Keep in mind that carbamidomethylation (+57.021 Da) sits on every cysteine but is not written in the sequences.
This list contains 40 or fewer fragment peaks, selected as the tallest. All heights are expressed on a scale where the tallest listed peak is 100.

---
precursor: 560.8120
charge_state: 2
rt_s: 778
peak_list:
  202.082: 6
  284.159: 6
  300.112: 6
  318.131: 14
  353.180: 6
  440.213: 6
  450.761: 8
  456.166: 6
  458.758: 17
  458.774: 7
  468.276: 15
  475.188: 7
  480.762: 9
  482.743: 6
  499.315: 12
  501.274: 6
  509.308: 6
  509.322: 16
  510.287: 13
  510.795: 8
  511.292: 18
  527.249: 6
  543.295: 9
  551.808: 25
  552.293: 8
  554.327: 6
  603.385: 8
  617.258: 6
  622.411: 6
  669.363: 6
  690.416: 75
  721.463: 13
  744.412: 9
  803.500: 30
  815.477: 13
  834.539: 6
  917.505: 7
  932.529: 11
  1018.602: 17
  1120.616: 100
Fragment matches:
603.385 → y5
690.416 → y6
803.500 → y7
932.529 → y8
510.287 → y9^2+
318.131 → b3
551.808 → prec-H2O^2+
552.293 → prec-NH3^2+
1120.616 → prec
Proposed sequence: TSELSSQLKK - 99%
PTMs: none; Precursor mass error: -3.7 ppm; Explained intensity: 51%; Bonds covered: 5 of 9; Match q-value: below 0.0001; Stretches of unproven order: S6-K10

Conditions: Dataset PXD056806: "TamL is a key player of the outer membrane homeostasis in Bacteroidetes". The sample analysed here came from Flavobacterium johnsoniae. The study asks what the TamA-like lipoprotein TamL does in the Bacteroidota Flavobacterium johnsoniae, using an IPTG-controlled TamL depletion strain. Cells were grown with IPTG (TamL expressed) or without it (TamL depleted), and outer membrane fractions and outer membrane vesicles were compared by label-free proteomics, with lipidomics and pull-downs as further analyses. Conditions of this sample: medium: CYE medium. Digestion protease: trypsin. What were the spectra measured on? timsTOF Pro.